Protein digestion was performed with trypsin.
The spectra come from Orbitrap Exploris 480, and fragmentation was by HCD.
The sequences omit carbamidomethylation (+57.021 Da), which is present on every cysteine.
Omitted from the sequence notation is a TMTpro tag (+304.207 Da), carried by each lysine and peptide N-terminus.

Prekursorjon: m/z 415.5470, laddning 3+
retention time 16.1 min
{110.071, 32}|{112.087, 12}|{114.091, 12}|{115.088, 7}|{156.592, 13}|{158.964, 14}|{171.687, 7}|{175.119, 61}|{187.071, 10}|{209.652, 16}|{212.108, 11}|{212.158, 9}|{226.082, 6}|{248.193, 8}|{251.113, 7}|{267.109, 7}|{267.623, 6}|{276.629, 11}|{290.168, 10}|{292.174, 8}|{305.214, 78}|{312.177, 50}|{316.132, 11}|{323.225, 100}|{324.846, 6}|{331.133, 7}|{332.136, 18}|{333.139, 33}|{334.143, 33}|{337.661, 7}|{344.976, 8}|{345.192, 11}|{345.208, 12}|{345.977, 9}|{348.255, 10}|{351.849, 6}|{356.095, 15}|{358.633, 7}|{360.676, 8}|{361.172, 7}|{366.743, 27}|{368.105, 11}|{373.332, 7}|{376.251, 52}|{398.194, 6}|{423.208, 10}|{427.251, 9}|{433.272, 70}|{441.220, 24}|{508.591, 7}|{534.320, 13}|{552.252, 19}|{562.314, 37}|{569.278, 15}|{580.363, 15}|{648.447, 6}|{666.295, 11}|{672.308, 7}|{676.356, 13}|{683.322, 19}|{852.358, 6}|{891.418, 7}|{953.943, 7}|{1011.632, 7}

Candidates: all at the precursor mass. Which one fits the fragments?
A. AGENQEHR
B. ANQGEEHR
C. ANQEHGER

Candidate A, AGENQEHR. Series b and y, matched ions: 10 for A, 5 for B and 2 for C.

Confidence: very high, 99%
Ions assigned:
110.071 → imm H
112.087 → imm R-NH3
156.592 → y(2)++
175.119 → y(1)
187.071 → internal GE
212.108 → y(3)-H2O++
267.109 → internal EH
276.629 → y(4)-NH3++
305.214 → cleaved tag
312.177 → y(2)
348.255 → a(1)
376.251 → b(1)
423.208 → y(3)-H2O
433.272 → b(2)
441.220 → y(3)
534.320 → a(3)
552.252 → y(4)-NH3
562.314 → b(3)
569.278 → y(4)
666.295 → y(5)-NH3
676.356 → b(4)
683.322 → y(5)
852.358 → y(7)-NH3